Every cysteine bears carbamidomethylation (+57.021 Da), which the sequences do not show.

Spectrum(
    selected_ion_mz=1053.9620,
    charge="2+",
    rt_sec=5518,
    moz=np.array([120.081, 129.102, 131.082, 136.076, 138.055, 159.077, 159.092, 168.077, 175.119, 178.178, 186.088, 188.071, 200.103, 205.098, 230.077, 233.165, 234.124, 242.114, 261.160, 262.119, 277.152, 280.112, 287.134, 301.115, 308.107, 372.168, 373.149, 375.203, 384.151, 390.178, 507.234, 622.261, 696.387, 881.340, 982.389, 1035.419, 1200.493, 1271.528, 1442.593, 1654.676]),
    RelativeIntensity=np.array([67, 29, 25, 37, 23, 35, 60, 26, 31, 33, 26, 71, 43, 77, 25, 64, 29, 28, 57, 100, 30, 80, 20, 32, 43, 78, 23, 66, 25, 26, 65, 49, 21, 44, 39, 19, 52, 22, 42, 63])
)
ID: IFNFGTDEYANDATSAQGW (0.90)
Mods: none | Monoisotopic mass: 2105.8967 Da | Error: +6.1 ppm | Backbone bonds with an ion: 5 of 18 | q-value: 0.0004 | Cleavage: one end was not made by the enzyme | Stretches of unproven order: I1-F2, F4-A16
Ion assignments: 120.081 (imm. F), 136.076 (imm. Y), 159.092 (imm. W), 205.098 (y1+), 233.165 (a2+), 261.160 (b2+), 262.119 (y2+), 287.134 (int. SAQ), 301.115 (int. AND), 372.168 (y3-H2O+), 373.149 (y3-NH3+), 375.203 (b3+), 390.178 (y3+)

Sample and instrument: The sample was digested using trypsin. Instrument: Orbitrap Fusion Lumos (fragmentation by HCD).